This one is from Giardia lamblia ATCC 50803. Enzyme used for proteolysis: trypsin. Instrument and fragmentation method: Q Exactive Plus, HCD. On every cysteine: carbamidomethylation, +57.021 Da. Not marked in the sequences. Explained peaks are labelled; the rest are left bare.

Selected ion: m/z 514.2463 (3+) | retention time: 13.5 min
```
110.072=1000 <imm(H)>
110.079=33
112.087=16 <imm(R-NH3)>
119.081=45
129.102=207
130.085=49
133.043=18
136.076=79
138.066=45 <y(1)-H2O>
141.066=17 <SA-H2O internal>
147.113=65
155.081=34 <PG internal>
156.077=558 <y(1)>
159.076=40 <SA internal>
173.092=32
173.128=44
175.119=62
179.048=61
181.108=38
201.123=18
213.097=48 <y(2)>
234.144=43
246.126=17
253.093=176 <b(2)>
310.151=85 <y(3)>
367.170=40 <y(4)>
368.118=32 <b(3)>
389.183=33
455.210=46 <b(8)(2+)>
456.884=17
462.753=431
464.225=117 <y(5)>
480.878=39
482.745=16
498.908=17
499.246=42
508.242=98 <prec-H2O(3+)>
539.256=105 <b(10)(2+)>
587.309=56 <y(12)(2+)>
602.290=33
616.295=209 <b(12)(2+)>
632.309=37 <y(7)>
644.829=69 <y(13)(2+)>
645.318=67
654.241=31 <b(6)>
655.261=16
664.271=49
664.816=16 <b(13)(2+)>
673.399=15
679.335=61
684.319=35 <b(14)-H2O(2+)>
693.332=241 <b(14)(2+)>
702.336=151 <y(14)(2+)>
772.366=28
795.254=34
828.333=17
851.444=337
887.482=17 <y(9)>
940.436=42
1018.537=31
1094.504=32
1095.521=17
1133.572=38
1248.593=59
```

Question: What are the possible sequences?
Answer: HDDSAQVRPAPGPGH 0.99